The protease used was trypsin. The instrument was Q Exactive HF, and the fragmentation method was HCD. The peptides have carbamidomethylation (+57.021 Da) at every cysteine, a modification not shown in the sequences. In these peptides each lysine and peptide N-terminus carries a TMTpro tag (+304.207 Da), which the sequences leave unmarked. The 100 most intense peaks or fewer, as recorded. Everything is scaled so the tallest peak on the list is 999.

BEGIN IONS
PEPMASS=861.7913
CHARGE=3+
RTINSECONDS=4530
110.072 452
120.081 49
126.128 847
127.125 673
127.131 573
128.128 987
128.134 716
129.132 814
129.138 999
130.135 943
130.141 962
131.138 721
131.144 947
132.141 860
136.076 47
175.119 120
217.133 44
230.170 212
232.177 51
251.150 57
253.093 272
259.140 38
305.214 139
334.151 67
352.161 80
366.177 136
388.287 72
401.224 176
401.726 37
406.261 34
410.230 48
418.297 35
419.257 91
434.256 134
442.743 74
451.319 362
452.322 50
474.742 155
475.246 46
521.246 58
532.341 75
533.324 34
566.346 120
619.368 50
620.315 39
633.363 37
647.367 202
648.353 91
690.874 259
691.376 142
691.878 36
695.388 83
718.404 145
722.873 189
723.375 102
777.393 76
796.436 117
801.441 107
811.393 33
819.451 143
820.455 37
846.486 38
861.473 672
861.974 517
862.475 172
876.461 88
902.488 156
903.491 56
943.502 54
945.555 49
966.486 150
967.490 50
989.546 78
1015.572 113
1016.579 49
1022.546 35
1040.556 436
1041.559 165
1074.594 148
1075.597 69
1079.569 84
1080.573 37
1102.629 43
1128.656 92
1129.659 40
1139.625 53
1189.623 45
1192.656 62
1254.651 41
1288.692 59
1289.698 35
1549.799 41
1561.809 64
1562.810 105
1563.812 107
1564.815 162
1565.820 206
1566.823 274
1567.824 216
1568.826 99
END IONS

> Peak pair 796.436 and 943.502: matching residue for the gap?
The distance between the peaks is 147.066, which fits the residue mass of phenylalanine (F), 147.068.

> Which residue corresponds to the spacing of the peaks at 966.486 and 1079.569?
The gap is 113.083, which matches leucine or isoleucine (L/I), residue mass 113.084.

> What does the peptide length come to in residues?
A total of 17 residues.

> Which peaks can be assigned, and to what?
y1 +K	451.319
y2 +D	566.346
y3 +E	695.388
y4 +T	796.436
y5 +F	943.502
y6 +P	1040.556
y7 +V	1139.625
y8 +D	1254.651
b1 +N	419.257
b2 +I	532.341
b3 +D	647.367
b4 +A	718.404
b5 +T	819.451
b6 +M[Oxidation]	966.486
b7 +I	1079.569
b8 +L	1192.656
b10^2 +HD	722.873
y6-H2O	1022.546
b5-H2O	801.441
b6-CH4SO	902.488
b7-CH4SO	1015.572
b8-CH4SO	1128.656
a3	619.368
internal-HDV	352.161
internal-LHD	366.177
immonium H	110.072
immonium F	120.081
intact tag	305.214
reporter	126.128
reporter	127.125
reporter	127.131
reporter	128.128
reporter	128.134
reporter	129.132
reporter	129.138
reporter	130.135
reporter	130.141
reporter	131.138
reporter	131.144
reporter	132.141
y1 iso1	452.322
b10^2 iso1	723.375
b5 iso1	820.455
b6-CH4SO iso1	903.491
b6 iso1	967.490
b7-CH4SO iso1	1016.579
y6 iso1	1041.559
b7 iso1	1080.573
b8-CH4SO iso1	1129.659

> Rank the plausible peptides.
{"NIDATM[Oxidation]ILHDVPFTEDK": "99%"}

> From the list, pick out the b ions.
b1, b2, b3, b4, b5, b6, b7, b8 and b10.

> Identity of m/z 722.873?
m/z 722.873 is due to b10^2, that is, the first 10 residues (NIDATMILHD), charge 2+.

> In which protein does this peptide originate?
4-hydroxy-3-methylbut-2-en-1-yl diphosphate synthase (ferredoxin), chloroplastic (ISPG, F4K0E8), residues 535 to 551 (shared; other genes: 2).